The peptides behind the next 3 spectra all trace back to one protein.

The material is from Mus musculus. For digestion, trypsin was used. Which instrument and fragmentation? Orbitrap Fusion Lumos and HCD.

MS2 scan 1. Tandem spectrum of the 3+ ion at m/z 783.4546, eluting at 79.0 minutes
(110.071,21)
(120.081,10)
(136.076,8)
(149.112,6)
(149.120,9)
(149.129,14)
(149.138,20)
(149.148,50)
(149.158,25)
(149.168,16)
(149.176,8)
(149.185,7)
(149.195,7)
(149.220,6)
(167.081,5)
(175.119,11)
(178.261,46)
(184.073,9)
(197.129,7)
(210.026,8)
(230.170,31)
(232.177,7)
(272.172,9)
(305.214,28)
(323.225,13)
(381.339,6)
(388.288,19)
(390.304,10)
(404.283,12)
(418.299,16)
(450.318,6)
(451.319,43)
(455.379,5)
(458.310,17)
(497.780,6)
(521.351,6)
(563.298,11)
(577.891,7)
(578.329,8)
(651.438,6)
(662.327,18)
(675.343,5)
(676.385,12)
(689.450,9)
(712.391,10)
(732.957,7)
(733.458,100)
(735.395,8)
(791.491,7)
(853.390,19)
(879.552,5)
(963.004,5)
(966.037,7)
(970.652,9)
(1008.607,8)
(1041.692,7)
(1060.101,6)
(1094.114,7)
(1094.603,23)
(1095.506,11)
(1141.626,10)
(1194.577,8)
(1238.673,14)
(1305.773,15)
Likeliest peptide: [+304.2071]-IC[+57.0215]C[+57.0215]DLEVLASK[+304.2071]K[+304.2071] (confident, 99%)
Fragment ions:
(110.071,21) = ?
(120.081,10) = ?
(136.076,8) = ?
(149.112,6) = ?
(149.120,9) = ?
(149.129,14) = ?
(149.138,20) = ?
(149.148,50) = ?
(149.158,25) = ?
(149.168,16) = ?
(149.176,8) = ?
(149.185,7) = ?
(149.195,7) = ?
(149.220,6) = ?
(167.081,5) = ?
(175.119,11) = ?
(178.261,46) = ?
(184.073,9) = ?
(197.129,7) = ?
(210.026,8) = ?
(230.170,31) = ?
(232.177,7) = ?
(272.172,9) = ?
(305.214,28) = tag ion
(323.225,13) = ?
(381.339,6) = ?
(388.288,19) = ?
(390.304,10) = a1
(404.283,12) = ?
(418.299,16) = b1
(450.318,6) = ?
(451.319,43) = y1
(455.379,5) = ?
(458.310,17) = ?
(497.780,6) = ?
(521.351,6) = y4^2
(563.298,11) = ?
(577.891,7) = y5^2
(578.329,8) = b2
(651.438,6) = ?
(662.327,18) = ?
(675.343,5) = ?
(676.385,12) = ?
(689.450,9) = ?
(712.391,10) = ?
(732.957,7) = ?
(733.458,100) = ?
(735.395,8) = ?
(791.491,7) = ?
(853.390,19) = b4
(879.552,5) = ?
(963.004,5) = ?
(966.037,7) = y11^2
(970.652,9) = y3
(1008.607,8) = ?
(1041.692,7) = y4
(1060.101,6) = ?
(1094.114,7) = ?
(1094.603,23) = ?
(1095.506,11) = b6
(1141.626,10) = ?
(1194.577,8) = b7
(1238.673,14) = ?
(1305.773,15) = ?

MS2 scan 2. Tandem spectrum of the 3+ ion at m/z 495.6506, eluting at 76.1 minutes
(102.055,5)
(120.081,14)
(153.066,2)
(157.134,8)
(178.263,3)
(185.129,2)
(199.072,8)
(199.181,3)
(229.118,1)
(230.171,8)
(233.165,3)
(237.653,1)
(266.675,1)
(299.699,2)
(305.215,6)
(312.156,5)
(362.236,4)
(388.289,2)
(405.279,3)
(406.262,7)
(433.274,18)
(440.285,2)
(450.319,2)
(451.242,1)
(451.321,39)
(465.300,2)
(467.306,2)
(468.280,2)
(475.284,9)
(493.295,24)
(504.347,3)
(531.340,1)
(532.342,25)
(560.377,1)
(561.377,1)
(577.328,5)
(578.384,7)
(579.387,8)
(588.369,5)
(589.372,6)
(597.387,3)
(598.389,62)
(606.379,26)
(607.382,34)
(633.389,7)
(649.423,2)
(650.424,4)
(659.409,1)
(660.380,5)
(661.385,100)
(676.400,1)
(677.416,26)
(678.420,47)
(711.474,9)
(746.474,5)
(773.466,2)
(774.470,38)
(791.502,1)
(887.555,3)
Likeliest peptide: [+304.2071]-GAVEIIFK[+304.2071] (confident, 99%)
Fragment ions:
(102.055,5) = imm. E
(120.081,14) = imm. F
(153.066,2) = ?
(157.134,8) = ?
(178.263,3) = ?
(185.129,2) = ?
(199.072,8) = ?
(199.181,3) = ?
(229.118,1) = internal VE
(230.171,8) = ?
(233.165,3) = ?
(237.653,1) = ?
(266.675,1) = ?
(299.699,2) = y2^2
(305.215,6) = tag ion
(312.156,5) = ?
(362.236,4) = b1
(388.289,2) = ?
(405.279,3) = a2
(406.262,7) = ?
(433.274,18) = b2
(440.285,2) = ?
(450.319,2) = ?
(451.242,1) = ?
(451.321,39) = y1
(465.300,2) = ?
(467.306,2) = ?
(468.280,2) = ?
(475.284,9) = ?
(493.295,24) = ?
(504.347,3) = a3
(531.340,1) = ?
(532.342,25) = b3
(560.377,1) = ?
(561.377,1) = ?
(577.328,5) = ?
(578.384,7) = ?
(579.387,8) = ?
(588.369,5) = ?
(589.372,6) = ?
(597.387,3) = ?
(598.389,62) = y2
(606.379,26) = ?
(607.382,34) = ?
(633.389,7) = a4
(649.423,2) = ?
(650.424,4) = ?
(659.409,1) = ?
(660.380,5) = ?
(661.385,100) = b4
(676.400,1) = ?
(677.416,26) = ?
(678.420,47) = ?
(711.474,9) = y3
(746.474,5) = a5
(773.466,2) = ?
(774.470,38) = b5
(791.502,1) = ?
(887.555,3) = b6

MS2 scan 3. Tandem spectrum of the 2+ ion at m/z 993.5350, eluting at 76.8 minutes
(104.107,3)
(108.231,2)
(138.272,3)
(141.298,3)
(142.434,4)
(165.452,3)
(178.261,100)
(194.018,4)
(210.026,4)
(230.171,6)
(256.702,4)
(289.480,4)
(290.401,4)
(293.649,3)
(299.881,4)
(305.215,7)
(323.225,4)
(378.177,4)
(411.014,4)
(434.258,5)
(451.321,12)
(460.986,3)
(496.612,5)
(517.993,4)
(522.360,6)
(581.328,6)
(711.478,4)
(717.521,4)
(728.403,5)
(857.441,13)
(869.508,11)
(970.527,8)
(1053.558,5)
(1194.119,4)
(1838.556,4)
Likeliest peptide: [+304.2071]-EFFEIM[+15.9949]PSYAK[+304.2071] (confident, 99%)
Fragment ions:
(104.107,3) = ?
(108.231,2) = ?
(138.272,3) = ?
(141.298,3) = ?
(142.434,4) = ?
(165.452,3) = ?
(178.261,100) = ?
(194.018,4) = ?
(210.026,4) = ?
(230.171,6) = ?
(256.702,4) = ?
(289.480,4) = ?
(290.401,4) = ?
(293.649,3) = ?
(299.881,4) = ?
(305.215,7) = tag ion
(323.225,4) = ?
(378.177,4) = ?
(411.014,4) = ?
(434.258,5) = b1
(451.321,12) = y1
(460.986,3) = ?
(496.612,5) = ?
(517.993,4) = ?
(522.360,6) = y2
(581.328,6) = b2
(711.478,4) = ?
(717.521,4) = ?
(728.403,5) = b3
(857.441,13) = b4
(869.508,11) = y5
(970.527,8) = b5
(1053.558,5) = b6-64
(1194.119,4) = ?
(1838.556,4) = ?

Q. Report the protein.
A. Propionyl-CoA carboxylase beta chain, mitochondrial (Pccb, Q99MN9).

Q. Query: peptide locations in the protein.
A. EFFEIMPSYAK (330-340), GAVEIIFK (469-476), ICCDLEVLASKK (517-528).

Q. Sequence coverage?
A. 6% of the protein: 31 of 541 residues.